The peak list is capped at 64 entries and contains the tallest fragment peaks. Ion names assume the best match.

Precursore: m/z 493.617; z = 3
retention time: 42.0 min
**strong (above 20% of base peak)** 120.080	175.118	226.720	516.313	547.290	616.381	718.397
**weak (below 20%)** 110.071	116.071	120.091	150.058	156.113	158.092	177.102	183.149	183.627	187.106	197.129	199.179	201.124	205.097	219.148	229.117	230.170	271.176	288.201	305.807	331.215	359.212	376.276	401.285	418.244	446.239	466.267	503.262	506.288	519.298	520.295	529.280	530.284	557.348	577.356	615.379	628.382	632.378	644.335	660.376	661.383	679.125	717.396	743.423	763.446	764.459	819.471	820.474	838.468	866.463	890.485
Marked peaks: 175.118 (y1) | 288.201 (y2) | 401.285 (y3) | 516.313 (y4) | 615.379 (y5) | 819.471 (y7) | 359.212 (b1) | 446.239 (b2) | 547.290 (b3) | 660.376 (b4) | 717.396 (b5) | 158.092 (y1-NH3) | 271.176 (y2-NH3) | 529.280 (b3-H2O) | 331.215 (a1) | 418.244 (a2) | 519.298 (a3) | 632.378 (a4) | 177.102 (int GF-CO) | 201.124 (int DL-CO) | 205.097 (int GF) | 229.117 (int DL) | 120.080 (Imm-F) | 230.170 (cleaved tag) | 520.295 (a3 iso1)
Interpretation: [TMT6plex]-ESTLGFVDLLR
Confidence: confident
Competing matches: n/a
Modifications: a TMT 6/10/11-plex tag on the N-terminus; Elemental formula: C64[13C]4H112N15[15N]O20; Monoisotopic mass: 1477.8343 Da; Matched intensity: 63%; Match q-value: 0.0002; Protein match: Ribulose bisphosphate carboxylase large chain (rbcL, O03042); Position in protein: 340-350; Taxon: Arabidopsis thaliana; Order not shown by the fragments: none

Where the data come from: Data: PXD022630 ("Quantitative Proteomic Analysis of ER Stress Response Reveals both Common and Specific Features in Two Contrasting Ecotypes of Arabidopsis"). Sample: Arabidopsis thaliana. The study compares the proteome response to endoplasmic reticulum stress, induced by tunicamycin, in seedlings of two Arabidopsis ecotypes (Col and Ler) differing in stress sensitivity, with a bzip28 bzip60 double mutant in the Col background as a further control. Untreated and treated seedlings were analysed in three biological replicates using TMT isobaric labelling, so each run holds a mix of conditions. Sample conditions: material: whole seedlings. The protease used was trypsin. MS2 spectra: HCD, acquired on Q Exactive.